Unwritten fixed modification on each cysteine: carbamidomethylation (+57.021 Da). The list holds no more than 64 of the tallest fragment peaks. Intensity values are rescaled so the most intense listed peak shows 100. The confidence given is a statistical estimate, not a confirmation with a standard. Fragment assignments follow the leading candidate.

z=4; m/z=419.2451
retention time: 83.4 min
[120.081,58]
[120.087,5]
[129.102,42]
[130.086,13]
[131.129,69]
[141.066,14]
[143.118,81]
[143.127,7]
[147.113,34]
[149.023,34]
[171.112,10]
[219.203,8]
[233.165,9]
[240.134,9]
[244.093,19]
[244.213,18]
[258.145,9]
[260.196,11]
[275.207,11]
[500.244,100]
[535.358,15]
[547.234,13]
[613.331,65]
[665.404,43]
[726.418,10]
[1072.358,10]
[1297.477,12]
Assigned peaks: 147.113: y1, 275.207: y2, 535.358: y4, 500.244: b4, 613.331: b5, 726.418: b6, 129.102: y1-H2O, 130.086: y1-NH3, 143.118: int(AV-CO), 171.112: int(AV), 244.093: int(ADG), 120.081: immonium F
Assignment: ERVDILADGAVFIKK
Chance of being right: 90%
Chemical formula: C76H128N20O22 | Bonds covered: 6 of 14 | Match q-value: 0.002 | Protein match: ATP synthase epsilon chain (atpC, P56084) | Location: 73-87 | Species: Helicobacter pylori | Measured neutral mass: 1672.951 Da | Residues whose order the peaks leave open: E1-D4, A7-V11, F12-I13

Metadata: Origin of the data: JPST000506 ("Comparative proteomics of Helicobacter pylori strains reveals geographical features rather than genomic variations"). Conditions of this sample: organism: Helicobacter pylori. Proteins were cut into peptides with trypsin.